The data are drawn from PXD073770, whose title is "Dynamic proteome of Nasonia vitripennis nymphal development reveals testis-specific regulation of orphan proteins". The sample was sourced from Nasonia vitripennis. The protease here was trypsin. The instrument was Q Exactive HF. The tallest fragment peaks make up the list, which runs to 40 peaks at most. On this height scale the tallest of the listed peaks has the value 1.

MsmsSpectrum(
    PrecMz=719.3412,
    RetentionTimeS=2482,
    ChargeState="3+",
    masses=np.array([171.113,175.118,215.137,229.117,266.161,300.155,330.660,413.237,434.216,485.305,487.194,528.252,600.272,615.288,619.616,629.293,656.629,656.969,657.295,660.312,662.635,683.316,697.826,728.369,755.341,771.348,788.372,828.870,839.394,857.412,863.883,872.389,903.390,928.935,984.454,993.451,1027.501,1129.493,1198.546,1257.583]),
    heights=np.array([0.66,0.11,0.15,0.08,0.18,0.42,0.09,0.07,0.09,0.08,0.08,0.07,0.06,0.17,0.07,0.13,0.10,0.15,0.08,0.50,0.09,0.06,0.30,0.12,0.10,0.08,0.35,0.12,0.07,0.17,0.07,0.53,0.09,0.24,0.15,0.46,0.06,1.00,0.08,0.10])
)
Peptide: AVELSFDHKPEDQPEMQR (0.99)
Mods: none; Error: +0.6 ppm; Share of listed intensity explained: 81%; Precursor neutral mass: 2155.002 Da; Stretches of unproven order: A1-V2, P10-E11, P14-E15, M16-Q17
Fragment matches:
175.118 → y1
434.216 → y3
660.312 → y5
330.660 → y5++
788.372 → y6
903.390 → y7
1129.493 → y9
1257.583 → y10
629.293 → y10++
697.826 → y11++
755.341 → y12++
828.870 → y13++
872.389 → y14++
928.935 → y15++
993.451 → y16++
662.635 → y16+++
171.113 → b2
300.155 → b3
413.237 → b4
771.348 → y6-NH3
863.883 → y14-NH3++
984.454 → y16-H2O++
229.117 → int. VE
266.161 → int. HK
487.194 → int. SFDH
528.252 → int. FDHK